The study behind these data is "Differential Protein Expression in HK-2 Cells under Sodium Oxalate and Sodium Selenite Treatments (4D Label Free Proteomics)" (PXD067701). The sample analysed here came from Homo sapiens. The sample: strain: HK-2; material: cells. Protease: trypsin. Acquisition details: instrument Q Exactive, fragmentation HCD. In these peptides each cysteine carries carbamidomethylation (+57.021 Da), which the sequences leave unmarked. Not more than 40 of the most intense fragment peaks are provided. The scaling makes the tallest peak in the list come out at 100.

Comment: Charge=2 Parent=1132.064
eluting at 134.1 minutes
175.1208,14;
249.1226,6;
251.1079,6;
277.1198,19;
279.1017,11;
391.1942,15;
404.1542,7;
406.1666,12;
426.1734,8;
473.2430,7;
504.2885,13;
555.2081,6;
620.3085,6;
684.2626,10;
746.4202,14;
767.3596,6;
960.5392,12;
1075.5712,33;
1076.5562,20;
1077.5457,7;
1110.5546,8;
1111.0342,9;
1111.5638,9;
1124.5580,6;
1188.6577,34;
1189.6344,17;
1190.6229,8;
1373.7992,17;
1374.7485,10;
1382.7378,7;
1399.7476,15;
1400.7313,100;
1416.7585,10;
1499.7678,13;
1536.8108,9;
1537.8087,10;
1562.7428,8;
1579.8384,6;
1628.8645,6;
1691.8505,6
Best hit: DYFEEYGK[+43.0058]IDTIEIITDR [high]
Mods: carbamylation on K8; Calculated mass: 2262.0692 Da; Matched intensity: 42%; From protein: Heterogeneous nuclear ribonucleoproteins A2/B1 (HNRNPA2B1, P22626); Species: Homo sapiens; Precursor neutral mass: 2262.113 Da; Residues the ladder does not order: D1-Y2, G7-K8, T11-I12, E13-I14, T16-D17
Peaks accounted for: [(175.1208, "y1"), (251.1079, "a2"), (279.1017, "b2"), (391.1942, "y3"), (406.1666, "int(FEE)"), (426.1734, "b3"), (504.2885, "y4"), (555.2081, "b4"), (684.2626, "b5"), (746.4202, "y6"), (960.5392, "y8"), (1075.5712, "y9"), (1188.6577, "y10"), (1399.7476, "y12-NH3"), (1416.7585, "y12"), (1579.8384, "y13"), (1691.8505, "y14-NH3")]